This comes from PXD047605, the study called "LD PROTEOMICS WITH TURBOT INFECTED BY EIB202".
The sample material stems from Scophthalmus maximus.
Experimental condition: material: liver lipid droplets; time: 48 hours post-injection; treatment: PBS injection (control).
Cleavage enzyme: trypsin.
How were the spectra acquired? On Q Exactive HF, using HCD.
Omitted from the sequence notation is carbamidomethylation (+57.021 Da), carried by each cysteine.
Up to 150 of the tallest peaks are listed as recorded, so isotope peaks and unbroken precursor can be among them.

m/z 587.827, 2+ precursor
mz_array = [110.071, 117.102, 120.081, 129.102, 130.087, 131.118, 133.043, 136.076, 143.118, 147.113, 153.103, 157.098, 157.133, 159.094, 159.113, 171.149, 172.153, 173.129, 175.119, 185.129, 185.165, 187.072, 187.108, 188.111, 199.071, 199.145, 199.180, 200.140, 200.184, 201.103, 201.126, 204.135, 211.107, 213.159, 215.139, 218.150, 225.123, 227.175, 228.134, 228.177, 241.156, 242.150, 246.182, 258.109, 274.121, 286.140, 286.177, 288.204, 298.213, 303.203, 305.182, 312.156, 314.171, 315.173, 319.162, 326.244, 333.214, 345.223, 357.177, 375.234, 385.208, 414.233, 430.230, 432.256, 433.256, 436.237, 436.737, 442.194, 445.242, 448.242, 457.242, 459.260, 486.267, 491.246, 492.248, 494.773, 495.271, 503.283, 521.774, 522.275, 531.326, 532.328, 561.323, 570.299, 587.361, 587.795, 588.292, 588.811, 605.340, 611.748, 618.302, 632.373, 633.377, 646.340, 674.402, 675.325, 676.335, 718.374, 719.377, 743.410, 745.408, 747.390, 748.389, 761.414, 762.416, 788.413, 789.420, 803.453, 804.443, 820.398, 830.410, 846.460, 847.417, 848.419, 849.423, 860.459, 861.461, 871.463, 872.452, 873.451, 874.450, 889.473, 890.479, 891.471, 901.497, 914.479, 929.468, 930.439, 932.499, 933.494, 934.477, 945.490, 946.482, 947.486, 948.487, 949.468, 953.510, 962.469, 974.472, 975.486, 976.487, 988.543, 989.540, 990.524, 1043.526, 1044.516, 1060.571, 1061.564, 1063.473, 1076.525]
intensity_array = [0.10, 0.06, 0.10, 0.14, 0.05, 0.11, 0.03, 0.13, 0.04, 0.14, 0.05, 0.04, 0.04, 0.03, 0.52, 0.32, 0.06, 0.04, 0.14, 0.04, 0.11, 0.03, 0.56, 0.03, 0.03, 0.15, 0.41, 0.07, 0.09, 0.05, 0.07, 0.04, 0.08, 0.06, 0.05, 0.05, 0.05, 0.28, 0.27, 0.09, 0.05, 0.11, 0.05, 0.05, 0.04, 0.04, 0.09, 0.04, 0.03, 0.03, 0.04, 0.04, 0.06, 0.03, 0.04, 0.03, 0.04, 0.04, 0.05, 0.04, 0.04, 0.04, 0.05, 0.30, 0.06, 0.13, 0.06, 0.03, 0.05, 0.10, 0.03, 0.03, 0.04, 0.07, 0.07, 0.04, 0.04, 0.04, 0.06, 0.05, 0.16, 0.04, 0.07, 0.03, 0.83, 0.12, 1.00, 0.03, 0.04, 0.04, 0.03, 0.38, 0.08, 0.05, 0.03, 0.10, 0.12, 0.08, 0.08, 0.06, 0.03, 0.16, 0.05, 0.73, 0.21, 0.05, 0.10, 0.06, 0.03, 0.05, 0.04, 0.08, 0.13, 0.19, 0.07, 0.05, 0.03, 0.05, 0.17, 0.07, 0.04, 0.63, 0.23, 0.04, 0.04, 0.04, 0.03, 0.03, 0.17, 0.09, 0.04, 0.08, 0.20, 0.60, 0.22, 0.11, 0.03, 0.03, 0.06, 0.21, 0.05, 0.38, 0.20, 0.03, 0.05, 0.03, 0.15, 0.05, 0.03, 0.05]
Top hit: SVVQETVGSLR (prob. 99%)
Backbone bonds with an ion: 9 of 10
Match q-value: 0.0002
Measured neutral mass: 1173.639 Da
Peak assignments:
  175.12 y1
  288.20 y2
  375.23 y3
  432.26 y4
  531.33 y5
  632.37 y6
  761.41 y7
  889.47 y8
  445.24 y8²⁺
  988.54 y9
  494.77 y9²⁺
  187.11 b2
  286.18 b3
  414.23 b4
  743.41 y7-H2O
  871.46 y8-H2O
  872.45 y8-NH3
  436.24 y8-H2O²⁺
  486.27 y9-NH3²⁺
  159.11 a2
  357.18 VQE internal
  188.11 b2 isotope
  433.26 y4 isotope
  436.74 y8-H2O²⁺ isotope
  495.27 y9²⁺ isotope
  532.33 y5 isotope
  633.38 y6 isotope
  762.42 y7 isotope
  873.45 y8-NH3 isotope
  874.45 y8-NH3 2nd isotope
  890.48 y8 isotope
  989.54 y9 isotope
Likely co-fragmented peptide: VVDALGNAIDGK (2+), giving y1 147.11, b2 199.15, y2 204.14, b3 314.17, y3 319.16, b4 385.21, y5 503.28